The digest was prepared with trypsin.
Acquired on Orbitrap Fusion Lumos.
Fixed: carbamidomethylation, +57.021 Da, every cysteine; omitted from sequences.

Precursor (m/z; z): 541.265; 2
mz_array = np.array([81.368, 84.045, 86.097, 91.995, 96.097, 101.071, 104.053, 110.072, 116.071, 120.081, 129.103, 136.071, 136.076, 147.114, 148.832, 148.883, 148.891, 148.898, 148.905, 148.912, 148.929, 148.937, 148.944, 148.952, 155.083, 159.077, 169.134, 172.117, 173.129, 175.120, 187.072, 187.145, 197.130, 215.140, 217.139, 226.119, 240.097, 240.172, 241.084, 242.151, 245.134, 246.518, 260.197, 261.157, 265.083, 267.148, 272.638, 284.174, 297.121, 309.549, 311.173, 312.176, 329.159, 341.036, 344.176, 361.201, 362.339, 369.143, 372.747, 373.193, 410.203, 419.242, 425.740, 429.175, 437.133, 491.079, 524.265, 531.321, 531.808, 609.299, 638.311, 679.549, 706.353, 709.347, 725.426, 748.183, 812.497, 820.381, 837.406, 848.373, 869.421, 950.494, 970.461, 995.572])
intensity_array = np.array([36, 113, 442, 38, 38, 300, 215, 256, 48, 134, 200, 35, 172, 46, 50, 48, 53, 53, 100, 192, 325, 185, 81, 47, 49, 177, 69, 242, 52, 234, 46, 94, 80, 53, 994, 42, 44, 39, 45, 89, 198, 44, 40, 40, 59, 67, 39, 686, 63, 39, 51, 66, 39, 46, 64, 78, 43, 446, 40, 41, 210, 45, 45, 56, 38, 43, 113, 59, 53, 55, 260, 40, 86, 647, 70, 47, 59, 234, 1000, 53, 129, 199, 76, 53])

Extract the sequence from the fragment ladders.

The 2+ precursor at m/z 541.265 corresponds to a neutral mass of 1080.515 Da.

y series read C-terminus first; origin at water plus a proton (19.018):
y1 175.120: +156.102 = R
y2 361.201: +186.081 = W
y3 524.265: +163.064 = Y
y4 638.311: +114.046 = N
y5 709.347: +71.036 = A
y6 837.406: +128.059 = Q
y7 950.494: +113.088 = L/I
Interval from the last y ion to the full peptide (MH+): 131.03 = M

With a proton (1.007) as the starting point, the b ladder from the N-terminus reads:
b2 245.134: +244.127 = perhaps F + P, or L/I + M (order unknown)
b3 373.193: +128.059 = Q

With a calculated mass of 1080.517 Da, MLQANYWR is the matched peptide. These steps cannot tell L from I.

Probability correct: 0.99
Fragment ions: 837.406 -> y6+, 217.139 -> a2+, 709.347 -> y5+, 86.097 -> imm L/I, 101.071 -> imm Q, 638.311 -> y4+, 175.120 -> y1+, 820.381 -> y6-NH3+, 104.053 -> imm M, 950.494 -> y7+, 245.134 -> b2+, 136.076 -> imm Y, 84.045 -> imm Q-NH3, 524.265 -> y3+, 242.151 -> internal LQ, 361.201 -> y2+, 344.176 -> y2-NH3+, 373.193 -> b3+